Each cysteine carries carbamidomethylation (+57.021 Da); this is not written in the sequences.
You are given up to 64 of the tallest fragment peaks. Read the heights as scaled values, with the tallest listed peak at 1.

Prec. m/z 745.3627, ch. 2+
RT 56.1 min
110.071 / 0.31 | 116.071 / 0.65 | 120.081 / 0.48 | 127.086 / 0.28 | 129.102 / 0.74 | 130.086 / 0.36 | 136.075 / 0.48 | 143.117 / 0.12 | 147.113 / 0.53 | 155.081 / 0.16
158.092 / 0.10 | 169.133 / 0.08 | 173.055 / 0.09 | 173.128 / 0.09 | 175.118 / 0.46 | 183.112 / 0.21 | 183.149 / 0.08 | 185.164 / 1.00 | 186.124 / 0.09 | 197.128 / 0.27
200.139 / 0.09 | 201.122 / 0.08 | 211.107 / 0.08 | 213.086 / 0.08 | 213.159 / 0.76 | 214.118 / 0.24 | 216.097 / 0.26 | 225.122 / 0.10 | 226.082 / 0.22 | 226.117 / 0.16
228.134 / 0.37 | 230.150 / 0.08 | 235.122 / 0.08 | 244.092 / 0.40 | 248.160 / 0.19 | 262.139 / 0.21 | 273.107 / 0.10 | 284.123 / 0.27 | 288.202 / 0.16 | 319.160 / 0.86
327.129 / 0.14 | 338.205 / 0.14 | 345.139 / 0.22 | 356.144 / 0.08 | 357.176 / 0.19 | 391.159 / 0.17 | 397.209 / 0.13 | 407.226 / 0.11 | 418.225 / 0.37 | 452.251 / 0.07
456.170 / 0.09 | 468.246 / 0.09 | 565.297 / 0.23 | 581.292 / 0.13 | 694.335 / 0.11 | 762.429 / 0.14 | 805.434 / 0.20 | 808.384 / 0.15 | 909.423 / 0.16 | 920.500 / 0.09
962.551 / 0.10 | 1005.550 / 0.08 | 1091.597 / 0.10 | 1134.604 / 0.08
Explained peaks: 147.113: y1, 262.139: y2, 319.160: y3, 418.225: y4, 565.297: y5, 694.335: y6, 808.384: y7, 909.423: y8, 225.122: b2, 338.205: b3, 452.251: b4, 581.292: b5, 129.102: y1-18, 130.086: y1-17, 197.128: a2, 327.129: NET-18 internal, 345.139: NET internal, 357.176: LNE internal, 391.159: NEF internal, 120.081: F immonium
Peptide call: [-17.0265]-QLLNETNEFVGDK
P(correct): 0.99
Modifications: cyclisation to pyroglutamate on the N-terminus
Chemical formula: C65H100N16O24
Theoretical neutral mass: 1488.7096 Da
Intensity explained: 38%
Bonds covered: 11 of 12
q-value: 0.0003
Neutral mass: 1488.711 Da
Order not fixed by the main ion series: Q1-L2

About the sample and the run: The protease here was trypsin. MS2 fragmentation method: HCD.